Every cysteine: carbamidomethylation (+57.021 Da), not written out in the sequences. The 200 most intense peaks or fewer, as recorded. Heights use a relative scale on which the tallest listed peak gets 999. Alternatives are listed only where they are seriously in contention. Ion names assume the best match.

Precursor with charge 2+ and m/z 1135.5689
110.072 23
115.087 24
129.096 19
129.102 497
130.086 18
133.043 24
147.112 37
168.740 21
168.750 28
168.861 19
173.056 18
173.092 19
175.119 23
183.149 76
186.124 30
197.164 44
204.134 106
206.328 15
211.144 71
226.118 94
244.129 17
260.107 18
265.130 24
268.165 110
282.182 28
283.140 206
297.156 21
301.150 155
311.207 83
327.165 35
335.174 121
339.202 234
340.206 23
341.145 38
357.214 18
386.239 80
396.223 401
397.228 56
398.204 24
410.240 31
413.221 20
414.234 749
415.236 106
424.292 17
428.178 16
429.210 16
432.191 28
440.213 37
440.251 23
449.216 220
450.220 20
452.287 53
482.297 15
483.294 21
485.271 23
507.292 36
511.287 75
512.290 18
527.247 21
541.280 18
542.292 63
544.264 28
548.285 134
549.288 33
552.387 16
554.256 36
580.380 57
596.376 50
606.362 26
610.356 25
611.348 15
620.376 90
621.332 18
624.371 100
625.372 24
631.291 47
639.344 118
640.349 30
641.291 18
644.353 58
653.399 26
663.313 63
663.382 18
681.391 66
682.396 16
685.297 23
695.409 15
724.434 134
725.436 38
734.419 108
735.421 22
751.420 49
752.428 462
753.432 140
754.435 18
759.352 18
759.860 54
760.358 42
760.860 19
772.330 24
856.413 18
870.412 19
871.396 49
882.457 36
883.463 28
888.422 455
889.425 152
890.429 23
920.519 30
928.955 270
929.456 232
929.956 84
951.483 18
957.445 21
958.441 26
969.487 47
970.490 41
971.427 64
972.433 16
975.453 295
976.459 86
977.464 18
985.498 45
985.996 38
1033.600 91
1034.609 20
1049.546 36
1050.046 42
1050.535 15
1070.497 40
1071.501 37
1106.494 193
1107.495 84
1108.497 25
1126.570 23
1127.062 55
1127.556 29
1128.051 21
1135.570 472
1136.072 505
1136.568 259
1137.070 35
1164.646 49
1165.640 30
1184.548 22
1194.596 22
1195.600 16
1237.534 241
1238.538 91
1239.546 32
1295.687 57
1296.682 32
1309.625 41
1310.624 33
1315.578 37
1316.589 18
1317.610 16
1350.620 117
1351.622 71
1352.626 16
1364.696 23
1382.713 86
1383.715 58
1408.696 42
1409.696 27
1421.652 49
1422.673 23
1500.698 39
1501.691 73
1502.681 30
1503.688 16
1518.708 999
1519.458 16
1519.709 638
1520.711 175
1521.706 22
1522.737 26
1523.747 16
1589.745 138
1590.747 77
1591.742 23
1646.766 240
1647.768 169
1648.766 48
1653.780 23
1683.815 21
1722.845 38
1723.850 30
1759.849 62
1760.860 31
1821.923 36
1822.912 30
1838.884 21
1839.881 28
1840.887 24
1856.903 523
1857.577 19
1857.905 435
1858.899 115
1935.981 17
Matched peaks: y(1)-H2O at 129.102; y(1)-NH3 at 130.086; y(1) at 147.112; b(2) at 173.056; LP-CO internal at 183.149; y(2)-H2O at 186.124; y(2) at 204.134; LP internal at 211.144; PQ internal at 226.118; DK internal at 244.129; PLG internal at 268.165; PAL internal at 282.182; b(3)-H2O at 283.140; GAPA internal at 297.156; b(3) at 301.150; y(3) at 335.174; PLGA internal at 339.202; PLGA internal 13C at 340.206; PQD internal at 341.145; DKL internal at 357.214; a(4) at 386.239; b(4)-H2O at 396.223; b(4)-H2O 13C at 397.228; PALM internal at 413.221; b(4) at 414.234; b(4) 13C at 415.236; SPQD internal at 428.178; y(4)-NH3 at 432.191; PQDV internal at 440.213; y(4) at 449.216; y(4) 13C at 450.220; a(5) at 483.294; PLGAPA internal at 507.292; b(5) at 511.287; b(5) 13C at 512.290; PALMM internal at 544.264; y(5) at 548.285; y(5) 13C at 549.288; PQDVN internal at 554.256; a(6) at 596.376; b(6)-H2O at 606.362; b(6) at 624.371; b(6) 13C at 625.372; PALMMS internal at 631.291; b(13)-H2O++ at 639.344; a(7) at 653.399; y(6) at 663.313; b(7)-H2O at 663.382; b(7) at 681.391; b(7) 13C at 682.396; PQDVNM internal at 685.297; a(8) at 724.434; a(8) 13C at 725.436; b(8)-H2O at 734.419; b(8)-H2O 13C at 735.421; b(8) at 752.428; b(8) 13C at 753.432; b(8) 13C2 at 754.435; y(14)++ at 759.860; y(14)++ 13C at 760.358; y(14)++ 13C2 at 760.860; y(8)-H2O at 870.412; y(8)-NH3 at 871.396; y(8) at 888.422; y(8) 13C at 889.425; y(8) 13C2 at 890.429; b(10) at 920.519; y(18)++ at 928.955; y(18)++ 13C at 929.456; y(18)++ 13C2 at 929.956; y(9)-H2O at 957.445; y(9) at 975.453; y(9) 13C at 976.459; y(9) 13C2 at 977.464; y(19)++ at 985.498; y(19)++ 13C at 985.996; b(11) at 1033.600; b(11) 13C at 1034.609; y(20)++ at 1049.546; y(20)++ 13C at 1050.046; y(10) at 1106.494; y(10) 13C at 1107.495; y(10) 13C2 at 1108.497; parent-H2O++ at 1126.570; parent-NH3++ at 1127.062; parent-NH3++ 13C at 1127.556; parent-NH3++ 13C2 at 1128.051; parent++ at 1135.570; parent++ 13C at 1136.072; parent++ 13C2 at 1136.568; parent++ 13C3 at 1137.070; b(12) at 1164.646; b(12) 13C at 1165.640; y(11) at 1237.534; y(11) 13C at 1238.538; y(11) 13C2 at 1239.546; b(13) at 1295.687; b(13) 13C at 1296.682; y(12) at 1350.620; y(12) 13C at 1351.622; y(12) 13C2 at 1352.626; b(14)-H2O at 1364.696; b(14) at 1382.713; b(14) 13C at 1383.715; y(13) at 1421.652; y(14)-H2O at 1500.698; y(14)-NH3 at 1501.691; y(14) at 1518.708; y(14) 13C at 1519.709; y(14) 13C2 at 1520.711; y(14) 13C3 at 1521.706; y(15) at 1589.745; y(15) 13C at 1590.747; y(15) 13C2 at 1591.742; y(16) at 1646.766; y(16) 13C at 1647.768; y(16) 13C2 at 1648.766; b(17) at 1722.845; b(17) 13C at 1723.850; y(17) at 1759.849; y(17) 13C at 1760.860; b(18) at 1821.923; b(18) 13C at 1822.912; y(18)-H2O at 1838.884; y(18)-NH3 at 1839.881; y(18)-NH3 13C at 1840.887; y(18) at 1856.903; y(18) 13C at 1857.905; y(18) 13C2 at 1858.899
Possible peptides:
1) GDKLPLGAPALMMSPQDVNMGK [99%]
Modified residues: none | Formula: C97H164N26O30S3 | Error: -1.6 ppm | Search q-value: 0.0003 | From protein: BnaAnng05720D protein (BnaAnng05720D, A0A078HPD4) | Position in protein: 162-183 | Organism: Brassica napus | Order not fixed by the main ion series: G1-D2, P15-Q16

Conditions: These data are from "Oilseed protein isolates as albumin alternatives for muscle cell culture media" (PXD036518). The sample: organism: Brassica napus; material: rapeseed protein isolate; extract: alkaline extraction, acid precipitation, soluble at pH 7.2, ultrafiltration 3 kDa. The protease used was trypsin. Run on Orbitrap Exploris 480, fragmented with HCD.